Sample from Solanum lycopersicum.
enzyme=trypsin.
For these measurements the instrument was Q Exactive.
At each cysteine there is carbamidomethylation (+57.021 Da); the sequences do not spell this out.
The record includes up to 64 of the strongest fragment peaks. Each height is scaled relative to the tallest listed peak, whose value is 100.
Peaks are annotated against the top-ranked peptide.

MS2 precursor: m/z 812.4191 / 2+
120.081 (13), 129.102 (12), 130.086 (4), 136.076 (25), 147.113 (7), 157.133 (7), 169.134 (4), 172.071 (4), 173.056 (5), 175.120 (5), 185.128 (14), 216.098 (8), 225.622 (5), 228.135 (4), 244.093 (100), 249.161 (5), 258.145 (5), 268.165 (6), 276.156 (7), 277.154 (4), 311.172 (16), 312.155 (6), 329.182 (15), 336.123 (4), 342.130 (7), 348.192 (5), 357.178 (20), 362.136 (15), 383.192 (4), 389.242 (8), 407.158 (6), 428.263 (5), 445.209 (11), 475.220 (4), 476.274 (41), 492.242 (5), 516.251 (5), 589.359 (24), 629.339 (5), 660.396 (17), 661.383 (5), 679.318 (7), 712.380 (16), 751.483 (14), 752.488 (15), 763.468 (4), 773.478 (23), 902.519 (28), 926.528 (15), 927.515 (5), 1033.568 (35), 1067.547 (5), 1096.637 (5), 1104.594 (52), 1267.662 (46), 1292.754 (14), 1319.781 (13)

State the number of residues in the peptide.
15 residues.

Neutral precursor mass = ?
1622.824 Da, which is the difference m/z − 1.00728 multiplied by 2.

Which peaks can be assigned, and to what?
147.11: y1; 276.16: y2; 389.24: y3; 476.27: y4; 589.36: y5; 660.40: y6; 773.48: y7; 902.52: y8; 1033.57: y9; 1104.59: y10; 1267.66: y11; 173.06: b2; 244.09: b3; 357.18: b4; 129.10: y1-18; 130.09: y1-17; 258.15: y2-18; 216.10: a3; 329.18: a4; 157.13: internal AL-28; 185.13: internal AL; 249.16: internal LY-28; 277.15: internal LY; 348.19: internal ALY; 445.21: internal AMEL; 136.08: imm. Y

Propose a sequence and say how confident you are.
GDALYAMELALSLEK
Certainty: high

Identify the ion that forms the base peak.
The peak at m/z 244.093 is assigned to b3, which represents the first 3 residues (GDA), charge 1+.

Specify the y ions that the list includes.
y1, y2, y3, y4, y5, y6, y7, y8, y9, y10 and y11.